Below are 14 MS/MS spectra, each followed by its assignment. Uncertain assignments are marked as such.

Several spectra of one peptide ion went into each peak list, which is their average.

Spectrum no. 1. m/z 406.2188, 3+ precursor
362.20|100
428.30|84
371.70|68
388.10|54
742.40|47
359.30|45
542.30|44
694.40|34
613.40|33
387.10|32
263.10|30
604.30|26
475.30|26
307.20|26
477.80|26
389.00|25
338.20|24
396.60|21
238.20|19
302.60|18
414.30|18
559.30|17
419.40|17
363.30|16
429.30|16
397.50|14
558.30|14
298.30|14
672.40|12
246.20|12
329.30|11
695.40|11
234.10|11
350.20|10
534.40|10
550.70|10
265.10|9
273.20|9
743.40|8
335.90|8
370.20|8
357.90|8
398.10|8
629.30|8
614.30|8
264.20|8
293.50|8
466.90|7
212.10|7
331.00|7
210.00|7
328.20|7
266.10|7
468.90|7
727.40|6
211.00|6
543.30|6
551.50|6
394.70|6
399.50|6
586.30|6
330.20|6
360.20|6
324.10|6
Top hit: LVTSDPEINTK (highly likely)
Modified residues: none; Theoretical neutral mass: 1215.6347 Da; Order taken from the database: L1-P6, N9-K11
Identified fragments: 362.20 y3; 475.30 y4; 238.20 y4++; 604.30 y5; 302.60 y5++; 613.40 b6; 307.20 b6++; 742.40 b7; 371.70 b7++; 428.30 b8++; 586.30 y5-H2O; 298.30 b6-H2O++; 419.40 b8-H2O++; 363.30 y3 isotope; 614.30 b6 isotope; 743.40 b7 isotope

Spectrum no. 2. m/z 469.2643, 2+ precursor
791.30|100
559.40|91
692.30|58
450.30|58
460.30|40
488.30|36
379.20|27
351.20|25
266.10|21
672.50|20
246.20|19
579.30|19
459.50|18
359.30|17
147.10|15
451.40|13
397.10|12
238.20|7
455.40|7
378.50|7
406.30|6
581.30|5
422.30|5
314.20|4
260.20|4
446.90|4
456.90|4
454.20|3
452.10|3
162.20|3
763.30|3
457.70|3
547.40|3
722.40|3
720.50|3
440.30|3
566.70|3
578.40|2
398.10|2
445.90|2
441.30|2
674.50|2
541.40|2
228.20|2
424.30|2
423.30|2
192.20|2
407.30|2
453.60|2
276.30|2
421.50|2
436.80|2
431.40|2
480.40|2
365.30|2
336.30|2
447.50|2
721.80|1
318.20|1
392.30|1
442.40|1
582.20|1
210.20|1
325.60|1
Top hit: HQINQAVK (more likely than not)
Identified fragments: 147.10 y1; 246.20 y2; 559.40 y5; 672.50 y6; 266.10 b2; 379.20 b3; 692.30 b6; 791.30 b7; 228.20 y2-H2O; 238.20 a2; 351.20 a3; 460.30 p-H2O++

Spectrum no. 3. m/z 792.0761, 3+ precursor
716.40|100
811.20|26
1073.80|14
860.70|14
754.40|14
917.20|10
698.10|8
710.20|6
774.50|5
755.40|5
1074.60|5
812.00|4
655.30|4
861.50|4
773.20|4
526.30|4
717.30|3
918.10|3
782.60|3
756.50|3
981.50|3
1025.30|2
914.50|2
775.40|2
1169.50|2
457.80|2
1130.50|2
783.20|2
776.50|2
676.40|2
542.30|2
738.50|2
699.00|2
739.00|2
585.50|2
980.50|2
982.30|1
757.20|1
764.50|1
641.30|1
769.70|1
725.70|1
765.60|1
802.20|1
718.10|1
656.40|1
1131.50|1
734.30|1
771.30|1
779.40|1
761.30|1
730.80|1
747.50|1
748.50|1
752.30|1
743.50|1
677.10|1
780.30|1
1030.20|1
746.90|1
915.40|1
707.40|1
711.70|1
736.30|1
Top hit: IDPSEIVPEPKPASPGADEIQGK (almost certain)
Modified residues: none; Theoretical neutral mass: 2373.2064 Da; Order taken from the database: I1-D2, P8-E9, P10-K11, P12-S14, P15-K23
Identified fragments: 914.50 y9; 457.80 y9++; 1169.50 y12; 698.10 y14++; 811.20 y16++; 860.70 y17++; 917.20 y18++; 981.50 y19++; 1025.30 y20++; 1073.80 y21++; 716.40 y21+++; 655.30 b6; 754.40 b7; 656.40 b6 isotope; 755.40 b7 isotope; 915.40 y9 isotope

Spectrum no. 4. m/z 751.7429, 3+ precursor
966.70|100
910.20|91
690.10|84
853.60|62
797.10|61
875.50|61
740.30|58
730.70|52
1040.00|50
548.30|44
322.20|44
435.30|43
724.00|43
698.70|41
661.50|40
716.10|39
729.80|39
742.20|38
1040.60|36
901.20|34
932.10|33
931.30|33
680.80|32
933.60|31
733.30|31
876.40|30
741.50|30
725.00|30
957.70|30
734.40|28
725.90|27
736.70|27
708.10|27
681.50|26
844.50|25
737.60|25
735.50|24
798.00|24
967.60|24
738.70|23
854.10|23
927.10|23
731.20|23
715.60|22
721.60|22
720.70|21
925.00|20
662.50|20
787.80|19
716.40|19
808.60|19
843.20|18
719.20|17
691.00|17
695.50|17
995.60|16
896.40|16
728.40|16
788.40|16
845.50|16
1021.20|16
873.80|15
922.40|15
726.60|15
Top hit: GWFLIDM(+15.99)VAAIPFDLLIFR (highly likely)
Modified residues: oxidation on M7; Theoretical neutral mass: 2252.2068 Da; Order taken from the database: G1-F3, I5-D14
Identified fragments: 322.20 y2; 435.30 y3; 548.30 y4; 661.50 y5; 875.50 y15++; 932.10 y16++; 797.10 b14++; 853.60 b15++; 910.20 b16++; 966.70 b17++; 1040.00 b18++; 844.50 b15-H2O++; 901.20 b16-H2O++; 957.70 b17-H2O++; 662.50 y5 isotope

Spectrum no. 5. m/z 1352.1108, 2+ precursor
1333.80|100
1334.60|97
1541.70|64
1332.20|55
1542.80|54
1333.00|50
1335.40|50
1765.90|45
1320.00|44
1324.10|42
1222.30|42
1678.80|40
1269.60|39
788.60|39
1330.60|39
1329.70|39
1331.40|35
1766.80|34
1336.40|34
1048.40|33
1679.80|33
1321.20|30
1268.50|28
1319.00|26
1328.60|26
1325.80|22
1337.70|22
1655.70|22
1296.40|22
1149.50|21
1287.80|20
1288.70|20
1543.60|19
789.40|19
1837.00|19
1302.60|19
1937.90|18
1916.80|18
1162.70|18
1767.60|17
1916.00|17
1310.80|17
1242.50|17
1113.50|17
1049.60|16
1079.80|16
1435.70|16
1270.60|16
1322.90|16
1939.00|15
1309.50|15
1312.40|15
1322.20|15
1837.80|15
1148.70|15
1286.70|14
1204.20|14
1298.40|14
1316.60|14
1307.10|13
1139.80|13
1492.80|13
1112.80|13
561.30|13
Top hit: IFFAGTETASHWSGYMEGAVEAGER (almost certain)
Modified residues: none; Theoretical neutral mass: 2702.2071 Da; Order taken from the database: I1-F2, A4-E7, W12-S13, M16-E17, G18-V20, E21-R25
Identified fragments: 561.30 y5; 788.60 y8; 1048.40 y10; 1268.50 y12; 1541.70 y14; 1678.80 y15; 1765.90 y16; 1837.00 y17; 1937.90 y18; 1148.70 y22++; 1222.30 y23++; 1162.70 b11; 1435.70 b13; 1492.80 b14; 1655.70 b15; 1916.00 b17; 1337.70 y13-H2O; 1330.60 b12-H2O; 789.40 y8 isotope; 1049.60 y10 isotope; 1331.40 b12-H2O isotope; 1542.80 y14 isotope; 1679.80 y15 isotope; 1766.80 y16 isotope; 1837.80 y17 isotope; 1916.80 b17 isotope; 1939.00 y18 isotope

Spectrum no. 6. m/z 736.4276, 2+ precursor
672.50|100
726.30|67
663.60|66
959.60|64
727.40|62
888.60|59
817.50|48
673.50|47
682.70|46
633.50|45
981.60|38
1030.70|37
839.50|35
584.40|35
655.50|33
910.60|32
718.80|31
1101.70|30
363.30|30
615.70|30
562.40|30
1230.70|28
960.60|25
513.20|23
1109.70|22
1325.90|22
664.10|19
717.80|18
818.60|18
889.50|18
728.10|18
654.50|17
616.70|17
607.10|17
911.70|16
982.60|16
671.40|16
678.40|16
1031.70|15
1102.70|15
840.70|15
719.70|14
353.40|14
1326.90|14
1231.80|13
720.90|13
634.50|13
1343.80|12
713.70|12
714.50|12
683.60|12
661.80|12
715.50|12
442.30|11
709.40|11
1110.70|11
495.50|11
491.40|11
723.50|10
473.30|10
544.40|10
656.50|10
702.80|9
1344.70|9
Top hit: KLEAAAAALAAKSEK (almost certain)
Modified residues: none; Theoretical neutral mass: 1470.8406 Da; Order taken from the database: A8-L9, S13-K15
Identified fragments: 363.30 y3; 491.40 y4; 562.40 y5; 633.50 y6; 817.50 y8; 888.60 y9; 959.60 y10; 1030.70 y11; 1101.70 y12; 1230.70 y13; 1343.80 y14; 672.50 y14++; 442.30 b4; 584.40 b6; 655.50 b7; 839.50 b9; 910.60 b10; 981.60 b11; 1109.70 b12; 473.30 y4-H2O; 544.40 y5-H2O; 709.40 b8-NH3; 663.60 b14++ or y14-H2O++; 634.50 y6 isotope; 656.50 b7 isotope; 818.60 y8 isotope; 889.50 y9 isotope; 911.70 b10 isotope; 960.60 y10 isotope; 982.60 b11 isotope; 1031.70 y11 isotope; 1102.70 y12 isotope; 1110.70 b12 isotope; 1231.80 y13 isotope; 1344.70 y14 isotope

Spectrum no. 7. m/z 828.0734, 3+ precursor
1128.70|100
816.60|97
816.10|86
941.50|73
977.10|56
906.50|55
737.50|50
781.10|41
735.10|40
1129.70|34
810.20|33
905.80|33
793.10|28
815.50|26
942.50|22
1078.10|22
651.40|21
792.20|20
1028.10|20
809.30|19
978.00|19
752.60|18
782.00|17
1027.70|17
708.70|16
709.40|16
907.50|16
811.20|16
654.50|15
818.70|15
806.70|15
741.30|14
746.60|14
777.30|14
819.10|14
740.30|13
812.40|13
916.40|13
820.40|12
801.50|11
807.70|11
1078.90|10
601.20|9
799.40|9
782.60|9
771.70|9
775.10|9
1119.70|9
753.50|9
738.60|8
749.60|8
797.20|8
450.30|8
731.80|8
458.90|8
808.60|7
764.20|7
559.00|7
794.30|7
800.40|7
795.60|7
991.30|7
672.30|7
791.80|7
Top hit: LITTTAAYSSGDGQTVDTHISTSR (almost certain)
Modified residues: none; Theoretical neutral mass: 2481.1983 Da; Order taken from the database: Y8-S9, G13-Q14, T15-V16, T18-I20, S21-R24
Identified fragments: 450.30 y4; 801.50 y7; 916.40 y8; 458.90 y8++; 559.00 y10++; 651.40 y12++; 708.70 y13++; 737.50 y14++; 781.10 y15++; 905.80 y17++; 941.50 y18++; 977.10 y19++; 1027.70 y20++; 1078.10 y21++; 1128.70 y22++; 601.20 b6; 672.30 b7; 775.10 b16-H2O++

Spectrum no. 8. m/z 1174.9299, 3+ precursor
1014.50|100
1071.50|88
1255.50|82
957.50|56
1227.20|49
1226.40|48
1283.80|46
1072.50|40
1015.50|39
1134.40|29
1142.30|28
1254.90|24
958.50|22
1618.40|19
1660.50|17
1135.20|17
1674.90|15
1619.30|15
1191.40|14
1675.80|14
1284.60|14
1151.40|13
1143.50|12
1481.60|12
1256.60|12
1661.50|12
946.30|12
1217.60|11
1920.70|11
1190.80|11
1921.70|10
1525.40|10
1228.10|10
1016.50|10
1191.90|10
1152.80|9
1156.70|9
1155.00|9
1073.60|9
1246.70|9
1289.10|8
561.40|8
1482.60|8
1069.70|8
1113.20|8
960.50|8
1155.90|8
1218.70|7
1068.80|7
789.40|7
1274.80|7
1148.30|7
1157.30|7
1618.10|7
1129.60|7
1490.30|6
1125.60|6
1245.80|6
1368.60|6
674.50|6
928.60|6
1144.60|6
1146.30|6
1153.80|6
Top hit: GSTGLGFNIVGGEDGEGIFISFILAGGPADLSGELR (highly likely)
Modified residues: none; Theoretical neutral mass: 3521.7678 Da; Order taken from the database: G1-V10, G11-I18, F19-I20, S21-F22, P28-A29, G33-E34
Identified fragments: 561.40 y5; 674.50 y6; 789.40 y7; 957.50 y9; 1014.50 y10; 1071.50 y11; 1142.30 y12; 1255.50 y13; 1368.60 y14; 1289.10 y26++; 946.30 b10; 1660.50 b18; 1920.70 b20; 1134.40 b23++; 1191.40 b24++; 1226.40 b25++; 1254.90 b26++; 1283.80 b27++; 1481.60 b31++; 1525.40 b32++; 1618.40 b34++; 1674.90 b35++; 928.60 b10-H2O; 1068.80 b22-H2O++; 1217.60 b25-H2O++; 1274.80 b27-H2O++; 958.50 y9 isotope; 1015.50 y10 isotope; 1072.50 y11 isotope; 1143.50 y12 isotope; 1256.60 y13 isotope; 1661.50 b18 isotope; 1921.70 b20 isotope

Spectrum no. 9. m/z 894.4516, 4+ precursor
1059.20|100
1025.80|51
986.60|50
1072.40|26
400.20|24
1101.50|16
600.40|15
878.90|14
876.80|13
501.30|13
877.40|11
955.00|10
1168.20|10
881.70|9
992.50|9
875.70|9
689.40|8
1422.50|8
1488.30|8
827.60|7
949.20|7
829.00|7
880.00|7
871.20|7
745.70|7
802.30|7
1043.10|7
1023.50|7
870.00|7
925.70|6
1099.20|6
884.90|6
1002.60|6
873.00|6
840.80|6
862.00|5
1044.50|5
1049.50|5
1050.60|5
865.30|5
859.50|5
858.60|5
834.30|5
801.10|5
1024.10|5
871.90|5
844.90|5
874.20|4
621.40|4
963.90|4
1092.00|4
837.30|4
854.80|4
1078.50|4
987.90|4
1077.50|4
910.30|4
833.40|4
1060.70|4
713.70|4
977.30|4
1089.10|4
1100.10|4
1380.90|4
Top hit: GSEDQGNLYIGYTMQVGSAILHPSEITLVTGAPR (almost certain)
Modified residues: none; Theoretical neutral mass: 3573.7773 Da; Order taken from the database: G1-E3, D4-I10, G11-T13, Q15-V16, S18-A19, P23-L28, G31-R34
Identified fragments: 400.20 y4; 501.30 y5; 600.40 y6; 689.40 y13++; 881.70 y17++; 1023.50 y20++; 1089.10 y21++; 1101.50 y31+++; 1077.50 b10; 878.90 b16++; 986.60 b19++; 1043.10 b20++; 1168.20 b22++; 1488.30 b28++

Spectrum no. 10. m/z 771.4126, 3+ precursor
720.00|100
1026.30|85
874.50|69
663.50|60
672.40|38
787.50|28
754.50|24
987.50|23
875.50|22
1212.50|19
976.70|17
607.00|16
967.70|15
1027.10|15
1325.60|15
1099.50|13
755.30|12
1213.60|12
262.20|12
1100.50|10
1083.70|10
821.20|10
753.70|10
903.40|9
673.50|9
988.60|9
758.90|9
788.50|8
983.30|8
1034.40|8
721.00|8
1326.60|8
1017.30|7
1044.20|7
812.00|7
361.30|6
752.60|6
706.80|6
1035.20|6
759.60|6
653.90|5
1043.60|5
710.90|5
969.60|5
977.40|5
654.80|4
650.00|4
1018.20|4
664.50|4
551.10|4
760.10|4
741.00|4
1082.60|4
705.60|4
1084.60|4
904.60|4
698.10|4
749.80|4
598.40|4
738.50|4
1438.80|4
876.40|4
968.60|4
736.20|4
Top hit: LISGDSSNEPVLLLSDPTLVDK (highly likely)
Modified residues: none; Theoretical neutral mass: 2311.2159 Da; Order taken from the database: S3-E9, P10-V11, P17-L19
Identified fragments: 262.20 y2; 361.30 y3; 672.40 y6; 787.50 y7; 874.50 y8; 987.50 y9; 705.60 y13++; 1043.60 y20++; 903.40 b9; 1099.50 b11; 1212.50 b12; 607.00 b12++; 1325.60 b13; 663.50 b13++; 1438.80 b14; 720.00 b14++; 821.20 b16++; 976.70 b19++; 1026.30 b20++; 1083.70 b21++; 969.60 y9-H2O; 983.30 b10-NH3; 710.90 b14-H2O++; 754.50 b15-H2O++; 812.00 b16-H2O++; 967.70 b19-H2O++; 673.50 y6 isotope; 788.50 y7 isotope; 875.50 y8 isotope; 904.60 b9 isotope; 988.60 y9 isotope; 1326.60 b13 isotope

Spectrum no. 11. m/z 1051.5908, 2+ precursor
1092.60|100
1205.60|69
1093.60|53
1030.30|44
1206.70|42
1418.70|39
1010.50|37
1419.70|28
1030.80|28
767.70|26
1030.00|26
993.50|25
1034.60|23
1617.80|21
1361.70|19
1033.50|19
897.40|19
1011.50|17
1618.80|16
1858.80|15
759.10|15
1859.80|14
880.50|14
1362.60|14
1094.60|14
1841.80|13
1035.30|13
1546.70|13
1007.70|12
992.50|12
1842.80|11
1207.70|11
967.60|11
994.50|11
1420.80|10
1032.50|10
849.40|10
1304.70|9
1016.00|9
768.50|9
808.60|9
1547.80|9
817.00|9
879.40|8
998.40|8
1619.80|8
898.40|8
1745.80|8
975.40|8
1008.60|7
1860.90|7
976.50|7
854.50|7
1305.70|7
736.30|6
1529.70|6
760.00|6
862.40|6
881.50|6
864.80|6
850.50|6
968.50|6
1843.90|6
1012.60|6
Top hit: NLKEAEVLLKDLFLDVDK (highly likely)
Modified residues: none; Theoretical neutral mass: 2101.1671 Da; Order taken from the database: N1-E4, E6-L8, K10-D11, F13-K18
Identified fragments: 736.30 y6; 849.40 y7; 1092.60 y9; 1205.60 y10; 1546.70 y13; 1617.80 y14; 897.40 b8; 1010.50 b9; 1529.70 y13-NH3; 879.40 b8-H2O; 880.50 b8-NH3; 992.50 b9-H2O; 993.50 b9-NH3; 850.50 y7 isotope; 881.50 b8-NH3 isotope; 898.40 b8 isotope; 1011.50 b9 isotope; 1093.60 y9 isotope; 1206.70 y10 isotope; 1547.80 y13 isotope; 1618.80 y14 isotope

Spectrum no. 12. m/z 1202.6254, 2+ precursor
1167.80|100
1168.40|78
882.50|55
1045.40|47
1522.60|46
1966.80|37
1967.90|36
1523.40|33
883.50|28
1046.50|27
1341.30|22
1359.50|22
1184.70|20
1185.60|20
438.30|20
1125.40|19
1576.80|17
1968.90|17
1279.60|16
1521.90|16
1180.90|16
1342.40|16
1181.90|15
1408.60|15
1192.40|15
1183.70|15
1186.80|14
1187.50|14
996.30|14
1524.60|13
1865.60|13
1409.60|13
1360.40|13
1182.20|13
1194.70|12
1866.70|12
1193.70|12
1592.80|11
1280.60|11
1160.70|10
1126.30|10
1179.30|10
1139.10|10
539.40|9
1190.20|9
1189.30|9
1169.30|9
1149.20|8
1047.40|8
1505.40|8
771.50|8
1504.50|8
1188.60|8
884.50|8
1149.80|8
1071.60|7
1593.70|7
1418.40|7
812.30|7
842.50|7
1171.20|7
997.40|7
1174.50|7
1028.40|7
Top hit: NIDGEALVAIESFYPVFTPPPK (highly likely)
Modified residues: none; Theoretical neutral mass: 2403.2362 Da; Order taken from the database: N1-V8, P15-F17, P19-K22
Identified fragments: 438.30 y4; 539.40 y5; 882.50 y8; 1045.40 y9; 1192.40 y10; 1279.60 y11; 1408.60 y12; 1521.90 y13; 1592.80 y14; 812.30 b8; 996.30 b10; 1125.40 b11; 1359.50 b13; 1522.60 b14; 1865.60 b17; 1966.80 b18; 1028.40 y9-NH3; 1174.50 y10-H2O; 1505.40 b14-NH3; 1193.70 p-H2O++; 997.40 b10 isotope; 1046.50 y9 isotope; 1126.30 b11 isotope; 1280.60 y11 isotope; 1360.40 b13 isotope; 1409.60 y12 isotope; 1523.40 b14 isotope; 1593.70 y14 isotope; 1866.70 b17 isotope; 1967.90 b18 isotope

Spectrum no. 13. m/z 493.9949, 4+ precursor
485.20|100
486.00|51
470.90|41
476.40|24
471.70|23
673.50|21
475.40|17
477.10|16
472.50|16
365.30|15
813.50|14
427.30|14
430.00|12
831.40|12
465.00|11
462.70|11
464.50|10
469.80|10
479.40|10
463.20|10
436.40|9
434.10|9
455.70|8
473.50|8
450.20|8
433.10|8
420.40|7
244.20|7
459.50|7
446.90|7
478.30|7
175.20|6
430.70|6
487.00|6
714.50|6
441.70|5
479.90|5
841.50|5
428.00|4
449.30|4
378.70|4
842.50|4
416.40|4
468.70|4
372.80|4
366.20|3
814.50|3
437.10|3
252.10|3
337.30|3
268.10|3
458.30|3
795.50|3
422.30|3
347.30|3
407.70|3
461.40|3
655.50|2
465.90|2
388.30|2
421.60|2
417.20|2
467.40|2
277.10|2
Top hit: MKPLSASQVSVHVGM(+15.99)DDR (more likely than not); M(+15.99)KPLSASQVSVHVGMDDR (less likely)
Identified fragments for the leading candidate: 175.20 y1; 673.50 y12++; 455.70 b13+++; 462.70 b9-H2O++

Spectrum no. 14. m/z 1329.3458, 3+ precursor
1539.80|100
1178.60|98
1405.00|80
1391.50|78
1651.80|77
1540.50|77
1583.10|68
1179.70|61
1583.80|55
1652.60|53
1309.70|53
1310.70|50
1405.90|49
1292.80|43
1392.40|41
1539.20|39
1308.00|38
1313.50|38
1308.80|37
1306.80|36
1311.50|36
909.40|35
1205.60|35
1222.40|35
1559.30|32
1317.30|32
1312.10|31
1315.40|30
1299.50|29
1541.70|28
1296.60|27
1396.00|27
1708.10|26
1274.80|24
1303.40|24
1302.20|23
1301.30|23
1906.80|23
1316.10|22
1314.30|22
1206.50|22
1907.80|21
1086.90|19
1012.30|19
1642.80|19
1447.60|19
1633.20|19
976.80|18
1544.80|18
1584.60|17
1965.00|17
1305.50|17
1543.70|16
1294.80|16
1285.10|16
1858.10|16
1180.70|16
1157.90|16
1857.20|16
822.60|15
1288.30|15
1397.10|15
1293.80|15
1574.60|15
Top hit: LNVSSALHSPAQPSLQALHAYQESFMPTEEHVLVVR (highly likely)
Modified residues: none; Theoretical neutral mass: 3985.0156 Da; Order taken from the database: L1-A6, P10-Q12, P13-S14, L15-L18, Y21-Q22, S24-F25, P27-E30, H31-V34
Identified fragments: 1178.60 y10; 1309.70 y11; 1543.70 y13; 1086.90 y18++; 1299.50 y22++; 1391.50 y24++; 1539.20 y27++; 1583.10 y28++; 1651.80 y29++; 1708.10 y30++; 822.60 b8; 909.40 b9; 1205.60 b12; 976.80 b19++; 1012.30 b20++; 1157.90 b22++; 1222.40 b23++; 1405.00 b26++; 1633.20 b30++; 1857.20 b34++; 1906.80 b35++; 1396.00 b26-H2O++ or b26-NH3++; 1179.70 y10 isotope; 1206.50 b12 isotope; 1310.70 y11 isotope; 1544.80 y13 isotope

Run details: The sample under study is from Rattus norvegicus. Fragment ions were generated by CID. The fragment scans are low resolution (about ±0.5 m/z).